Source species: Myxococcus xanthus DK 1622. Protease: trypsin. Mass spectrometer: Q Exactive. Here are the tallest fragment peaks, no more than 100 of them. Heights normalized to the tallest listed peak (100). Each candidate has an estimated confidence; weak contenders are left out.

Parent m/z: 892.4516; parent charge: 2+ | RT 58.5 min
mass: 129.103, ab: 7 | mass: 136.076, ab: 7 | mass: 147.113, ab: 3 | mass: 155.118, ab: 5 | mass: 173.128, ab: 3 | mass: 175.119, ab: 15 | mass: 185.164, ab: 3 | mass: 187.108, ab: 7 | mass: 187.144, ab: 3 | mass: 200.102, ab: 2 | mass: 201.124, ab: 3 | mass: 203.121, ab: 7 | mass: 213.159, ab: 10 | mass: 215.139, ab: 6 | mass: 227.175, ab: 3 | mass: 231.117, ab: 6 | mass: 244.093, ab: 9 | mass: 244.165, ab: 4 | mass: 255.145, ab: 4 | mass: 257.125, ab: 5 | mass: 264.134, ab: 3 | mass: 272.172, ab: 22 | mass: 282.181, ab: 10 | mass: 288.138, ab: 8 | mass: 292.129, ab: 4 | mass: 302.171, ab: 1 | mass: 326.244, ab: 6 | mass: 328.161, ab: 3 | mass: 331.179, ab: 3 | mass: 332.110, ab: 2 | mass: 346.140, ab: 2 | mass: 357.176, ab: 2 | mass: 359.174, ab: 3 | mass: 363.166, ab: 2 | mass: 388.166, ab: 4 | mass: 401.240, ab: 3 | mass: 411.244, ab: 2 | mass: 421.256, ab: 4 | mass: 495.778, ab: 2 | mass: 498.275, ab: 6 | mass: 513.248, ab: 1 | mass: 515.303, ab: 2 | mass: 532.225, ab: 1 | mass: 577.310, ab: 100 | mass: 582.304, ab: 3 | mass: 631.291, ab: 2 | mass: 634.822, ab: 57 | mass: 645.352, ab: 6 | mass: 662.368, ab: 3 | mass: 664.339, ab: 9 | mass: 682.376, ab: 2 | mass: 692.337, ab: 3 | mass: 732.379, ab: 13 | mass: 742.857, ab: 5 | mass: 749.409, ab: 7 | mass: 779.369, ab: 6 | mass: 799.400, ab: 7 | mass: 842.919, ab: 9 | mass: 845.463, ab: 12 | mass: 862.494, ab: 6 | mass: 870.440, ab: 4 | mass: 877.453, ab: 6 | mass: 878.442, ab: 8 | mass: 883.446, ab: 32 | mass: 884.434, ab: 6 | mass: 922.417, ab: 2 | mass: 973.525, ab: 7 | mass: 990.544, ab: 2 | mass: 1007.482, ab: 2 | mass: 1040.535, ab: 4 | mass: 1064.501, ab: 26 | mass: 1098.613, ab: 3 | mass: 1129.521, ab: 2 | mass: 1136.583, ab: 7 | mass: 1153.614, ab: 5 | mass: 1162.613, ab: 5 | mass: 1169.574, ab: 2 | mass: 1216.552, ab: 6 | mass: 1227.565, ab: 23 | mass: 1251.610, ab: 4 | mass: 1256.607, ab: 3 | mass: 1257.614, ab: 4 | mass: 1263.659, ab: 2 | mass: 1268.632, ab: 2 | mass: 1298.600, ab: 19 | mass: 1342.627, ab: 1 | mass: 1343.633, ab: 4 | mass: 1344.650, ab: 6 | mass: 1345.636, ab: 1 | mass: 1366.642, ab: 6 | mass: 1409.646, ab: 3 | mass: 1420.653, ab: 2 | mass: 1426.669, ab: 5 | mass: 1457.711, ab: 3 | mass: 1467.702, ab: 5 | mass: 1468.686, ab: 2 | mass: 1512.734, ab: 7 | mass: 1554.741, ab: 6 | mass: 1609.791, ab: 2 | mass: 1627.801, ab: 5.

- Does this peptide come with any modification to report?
  Nope.

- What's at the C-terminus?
  R = arginine.

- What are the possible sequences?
  VSLTDDYQLSFSRPR
Chance of being right: 99%

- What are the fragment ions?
  - 136.076: Y immonium
- 173.128: internal SL-CO
- 175.119: y1
- 187.108: b2
- 187.144: internal LT-CO
- 201.124: internal SL
- 215.139: internal LT
- 255.145: y2-NH3
- 264.134: internal YQ-CO
- 272.172: y2
- 282.181: b3-H2O
- 292.129: internal YQ
- 302.171: internal SLT
- 332.110: internal TDD
- 401.240: b4
- 411.244: y3-NH3
- 495.778: y8++
- 498.275: y4-NH3
- 515.303: y4
- 577.310: y9++
- 631.291: b6
- 634.822: y10++
- 645.352: y5-NH3
- 662.368: y5
- 692.337: y11++
- 732.379: y6-NH3
- 742.857: y12++
- 749.409: y6
- 799.400: y13++
- 842.919: y14++
- 845.463: y7-NH3
- 862.494: y7
- 883.446: precursor-H2O++
- 922.417: b8
- 973.525: y8-NH3
- 990.544: y8
- 1136.583: y9-NH3
- 1153.614: y9
- 1268.632: y10
- 1366.642: y11-NH3
- 1467.702: y12-NH3
- 1512.734: b13
- 1609.791: b14
Probably mixed in: VMGAQAYGEVDQDFVR, 2+, precursor 892.92. Ions: b2 231.117, b3 288.138, b4 359.174, y3 421.256, y5 664.339, y6 779.369, y7 878.442, y8 1007.482, y9 1064.501, y10 1227.565, y11 1298.600, y12 1426.669